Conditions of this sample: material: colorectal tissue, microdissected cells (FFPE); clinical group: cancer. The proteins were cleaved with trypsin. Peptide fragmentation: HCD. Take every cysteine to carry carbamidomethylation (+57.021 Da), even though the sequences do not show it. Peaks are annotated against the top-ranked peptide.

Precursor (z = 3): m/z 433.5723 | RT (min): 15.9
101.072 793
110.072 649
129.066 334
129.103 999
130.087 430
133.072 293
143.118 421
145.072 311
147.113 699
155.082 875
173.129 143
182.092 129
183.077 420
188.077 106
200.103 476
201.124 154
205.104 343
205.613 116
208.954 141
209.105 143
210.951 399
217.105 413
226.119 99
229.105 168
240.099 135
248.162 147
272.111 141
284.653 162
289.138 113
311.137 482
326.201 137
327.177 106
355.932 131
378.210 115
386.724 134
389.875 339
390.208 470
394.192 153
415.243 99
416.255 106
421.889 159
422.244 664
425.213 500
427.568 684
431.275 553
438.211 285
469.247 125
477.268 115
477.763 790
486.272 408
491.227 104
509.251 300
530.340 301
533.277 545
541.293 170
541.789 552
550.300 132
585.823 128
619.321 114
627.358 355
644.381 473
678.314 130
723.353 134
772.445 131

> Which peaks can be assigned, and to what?
y1 +K	147.113
y3 +QR	431.275
y4 +V	530.340
y5 +N	644.381
y6 +Q	772.445
y6++	386.724
y7++ +A	422.244
y8++ +Q	486.272
y9++ +Q	550.300
y10++ +A	585.823
b2 +QA	200.103
y1-H2O	129.103
y1-NH3	130.087
y5-NH3	627.358
y6-NH3++	378.210
y8-NH3++	477.763
y9-NH3++	541.789
b2-H2O	182.092
b2-NH3	183.077
b3-NH3	311.137
b4-H2O	438.211
b5-H2O	509.251
a1	101.072
precursor-H2O+++	427.568

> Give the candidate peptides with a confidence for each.
* QAQQAQNVQRK (0.99)

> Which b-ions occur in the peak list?
b2.